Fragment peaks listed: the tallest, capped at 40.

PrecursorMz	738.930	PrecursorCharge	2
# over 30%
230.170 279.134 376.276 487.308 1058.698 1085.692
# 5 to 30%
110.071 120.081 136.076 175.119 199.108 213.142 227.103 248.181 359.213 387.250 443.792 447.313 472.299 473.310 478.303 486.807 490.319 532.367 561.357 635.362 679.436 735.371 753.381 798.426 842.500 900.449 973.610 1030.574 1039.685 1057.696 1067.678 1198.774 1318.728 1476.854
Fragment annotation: {"376.276": "y1", "532.367": "y3", "679.436": "y4", "842.500": "y5", "359.213": "b1", "472.299": "b2", "635.362": "b3", "798.426": "b4", "1476.854": "p", "120.081": "immonium F", "136.076": "immonium Y", "230.170": "whole tag"}
Proposed sequence: [+229.1629]-ELYYFGVK[+229.1629]
Confidence: 0.99
Modified residues: a TMT 6/10/11-plex tag on the N-terminus and a TMT 6/10/11-plex tag on K8 | Calculated monoisotopic mass: 1475.8430 Da | Cleavages seen: 6 of 7 | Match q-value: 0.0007 | Protein match: Short-chain dehydrogenase/reductase family 9C member 7 (SDR9C7, Q8NEX9) | Order not shown by the fragments: G6-V7

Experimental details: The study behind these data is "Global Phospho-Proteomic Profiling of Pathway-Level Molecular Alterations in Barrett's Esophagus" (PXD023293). Sample from Homo sapiens. Proteins were proteolysed with trypsin. Mass spectrometer: Q Exactive HF-X. Fragment peaks have been charge-reduced to 1+ wherever their charge could be determined.